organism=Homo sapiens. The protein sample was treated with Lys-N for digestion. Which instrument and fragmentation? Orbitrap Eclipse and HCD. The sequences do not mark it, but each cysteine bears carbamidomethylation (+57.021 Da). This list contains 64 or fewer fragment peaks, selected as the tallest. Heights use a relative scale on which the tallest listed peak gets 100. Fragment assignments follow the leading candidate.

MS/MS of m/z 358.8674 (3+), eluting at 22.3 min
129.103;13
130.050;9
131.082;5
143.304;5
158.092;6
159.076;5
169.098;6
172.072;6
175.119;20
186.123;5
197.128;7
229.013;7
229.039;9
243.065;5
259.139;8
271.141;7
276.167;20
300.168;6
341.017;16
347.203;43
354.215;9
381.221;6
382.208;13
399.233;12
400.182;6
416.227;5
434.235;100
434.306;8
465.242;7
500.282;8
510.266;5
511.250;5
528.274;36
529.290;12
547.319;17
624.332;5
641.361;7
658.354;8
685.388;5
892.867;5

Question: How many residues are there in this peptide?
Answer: Number of residues: 10.

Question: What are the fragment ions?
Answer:
| m/z | ion |
|---|---|
| 175.12 | y1 +R |
| 276.17 | y2 +T |
| 347.20 | y3 +A |
| 434.24 | y4 +S |
| 547.32 | y5 +L |
| 300.17 | b3 +KNG |
| 399.23 | b4 +V |
| 528.27 | b5 +E |
| 641.36 | b6 +L |
| 158.09 | y1-NH3 |
| 259.14 | y2-NH3 |
| 416.23 | y4-H2O |
| 658.35 | y6-H2O |
| 465.24 | y9-NH3 2+ |
| 381.22 | b4-H2O |
| 382.21 | b4-NH3 |
| 510.27 | b5-H2O |
| 511.25 | b5-NH3 |
| 624.33 | b6-NH3 |
| 500.28 | a5 |
| 131.08 | int. SA-CO |
| 159.08 | int. SA |
| 172.07 | int. NG |
| 271.14 | int. NGV |
| 400.18 | int. NGVE |

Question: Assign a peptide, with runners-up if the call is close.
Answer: KNGVELSATR, probability 98%

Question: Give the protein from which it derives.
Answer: Neuroplastin (NPTN, Q9Y639), residues 186 to 195.

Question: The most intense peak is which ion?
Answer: The ion observed at m/z 434.235 is y4. It represents the last 4 residues (SATR), charge 1+.

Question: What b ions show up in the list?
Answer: b3, b4, b5 and b6.